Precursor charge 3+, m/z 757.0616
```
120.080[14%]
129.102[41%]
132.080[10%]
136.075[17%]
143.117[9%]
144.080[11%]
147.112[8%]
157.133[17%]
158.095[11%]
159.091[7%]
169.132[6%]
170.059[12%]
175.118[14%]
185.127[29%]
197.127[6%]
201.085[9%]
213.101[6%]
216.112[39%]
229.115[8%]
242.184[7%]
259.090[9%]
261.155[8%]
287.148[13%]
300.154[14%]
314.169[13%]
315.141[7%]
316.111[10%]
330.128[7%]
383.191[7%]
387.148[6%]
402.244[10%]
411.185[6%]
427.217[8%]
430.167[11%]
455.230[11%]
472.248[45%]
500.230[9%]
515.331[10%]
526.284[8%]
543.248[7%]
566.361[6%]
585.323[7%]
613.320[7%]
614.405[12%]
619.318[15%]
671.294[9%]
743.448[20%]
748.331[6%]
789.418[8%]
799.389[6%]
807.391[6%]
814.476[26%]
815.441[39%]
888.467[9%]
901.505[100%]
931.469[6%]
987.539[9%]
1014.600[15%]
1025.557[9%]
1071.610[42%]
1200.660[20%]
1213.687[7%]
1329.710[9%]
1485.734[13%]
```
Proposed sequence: [Carbamidomethyl]-WADIIKPGSVNTDPVFPNNK
Estimated probability: 0.70
Measured neutral mass: 2268.163 Da
Ion assignments:
| m/z | ion |
|---|---|
| 120.080 | imm. F |
| 129.102 | y1-H2O |
| 147.112 | y1 |
| 159.091 | imm. W |
| 216.112 | a1 |
| 261.155 | y2 |
| 287.148 | a2 |
| 300.154 | int(ADI) |
| 315.141 | b2 |
| 430.167 | b3 |
| 455.230 | y4-NH3 |
| 472.248 | y4 |
| 543.248 | b4 |
| 619.318 | y5 |
| 815.441 | y7 |
| 1025.557 | b9 |
| 1485.734 | y14 |

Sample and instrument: The sample derives from Arabidopsis thaliana. Recorded for this sample: material: anthers; time: flower stage 12-15; extract: immunoprecipitate. Proteolysis was carried out with trypsin. Fragmentation by HCD; spectra measured on LTQ.